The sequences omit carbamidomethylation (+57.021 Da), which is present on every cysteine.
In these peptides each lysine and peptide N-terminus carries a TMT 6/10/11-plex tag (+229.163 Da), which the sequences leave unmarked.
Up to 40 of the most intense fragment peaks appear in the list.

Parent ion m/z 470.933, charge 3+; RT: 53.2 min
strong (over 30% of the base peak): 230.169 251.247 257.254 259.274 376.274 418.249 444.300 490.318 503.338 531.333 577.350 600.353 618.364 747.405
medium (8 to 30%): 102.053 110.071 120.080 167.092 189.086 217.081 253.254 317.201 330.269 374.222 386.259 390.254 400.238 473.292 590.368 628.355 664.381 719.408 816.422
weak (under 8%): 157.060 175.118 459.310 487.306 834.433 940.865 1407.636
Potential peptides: {"STLSESSNK": 0.99}
PTMs: only the fixed ones; Calculated monoisotopic mass: 1409.7768 Da; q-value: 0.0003; Precursor neutral mass: 1409.777 Da
Peak labels:
  230.17 intact tag
  418.25 b2+
  531.33 b3+
  376.27 y1+
  618.36 b4+
  490.32 y2+
  600.35 b4-H2O+
  503.34 a3+
  747.41 b5+
  577.35 y3+
  664.38 y4+
  473.29 y2-NH3+
  719.41 a5+
  816.42 b6-H2O+
  317.20 b1+
  390.25 a2+
  400.24 b2-H2O+
  590.37 a4+
  189.09 SE-CO internal
  217.08 SE internal
  834.43 b6+

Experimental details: Species of origin: Mytilus galloprovincialis. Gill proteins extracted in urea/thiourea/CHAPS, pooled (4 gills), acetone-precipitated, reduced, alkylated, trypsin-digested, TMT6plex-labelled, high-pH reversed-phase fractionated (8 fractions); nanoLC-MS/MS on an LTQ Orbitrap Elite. Recorded for this sample: run type: fraction series; material: gills; mixed conditions: control, solvent control (acetone) and TDCPP 10 µg/L at 7 and 28 days; extract: high pH reversed-phase peptide fraction; fraction: fraction 4. The proteins were cleaved with trypsin. Spectra from LTQ Orbitrap Elite.